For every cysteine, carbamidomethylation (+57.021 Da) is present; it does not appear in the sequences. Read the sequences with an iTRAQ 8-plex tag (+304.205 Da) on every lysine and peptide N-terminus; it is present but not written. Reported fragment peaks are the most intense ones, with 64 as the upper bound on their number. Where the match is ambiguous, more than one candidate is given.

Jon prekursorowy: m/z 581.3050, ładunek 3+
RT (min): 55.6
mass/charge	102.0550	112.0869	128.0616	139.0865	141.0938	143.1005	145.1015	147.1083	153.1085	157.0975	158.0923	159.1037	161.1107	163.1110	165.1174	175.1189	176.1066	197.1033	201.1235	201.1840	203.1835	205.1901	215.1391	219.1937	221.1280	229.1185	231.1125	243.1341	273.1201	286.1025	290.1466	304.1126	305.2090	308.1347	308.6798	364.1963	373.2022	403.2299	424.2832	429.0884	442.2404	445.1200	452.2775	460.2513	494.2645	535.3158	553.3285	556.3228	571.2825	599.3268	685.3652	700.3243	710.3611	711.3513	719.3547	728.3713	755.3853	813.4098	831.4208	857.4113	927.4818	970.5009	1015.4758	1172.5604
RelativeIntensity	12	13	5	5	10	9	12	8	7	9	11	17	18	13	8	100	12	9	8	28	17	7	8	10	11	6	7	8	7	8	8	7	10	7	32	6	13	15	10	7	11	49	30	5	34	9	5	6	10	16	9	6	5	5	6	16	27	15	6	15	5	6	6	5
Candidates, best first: {"FTSDLEEGRLDR": "99%"}
Theoretical neutral mass: 1740.8949 Da
Explained intensity: 55%
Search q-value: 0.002
Order not fixed by the main ion series: S3-D4, L5-E6, G8-R9
Fragment annotation: 175.12 (y1) | 290.15 (y2) | 403.23 (y3) | 308.68 (y5 2+) | 373.20 (y6 2+) | 494.26 (y8 2+) | 452.28 (b1) | 553.33 (b2) | 755.39 (b4) | 158.09 (y1-NH3) | 273.12 (y2-NH3) | 599.33 (y5-NH3) | 728.37 (y6-NH3) | 364.20 (y6-H2O 2+) | 857.41 (y7-NH3) | 970.50 (y8-NH3) | 1172.56 (y10-NH3) | 535.32 (b2-H2O) | 424.28 (a1) | 201.12 (internal DL-CO) | 215.14 (internal LE-CO) | 229.12 (internal DL) | 243.13 (internal LE) | 286.10 (internal TSD-H2O) | 304.11 (internal TSD) | 442.24 (internal GRLD) | 102.06 (Imm-E) | 112.09 (Imm-R-NH3) | 305.21 (cleaved tag)

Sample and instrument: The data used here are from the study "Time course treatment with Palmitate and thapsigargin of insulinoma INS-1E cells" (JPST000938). Species: Rattus rattus. Sample details: material: INS-1E insulinoma cells; strain: INS-1E. enzyme=trypsin. Fragmentation was carried out by HCD, with LTQ Orbitrap Velos as the instrument.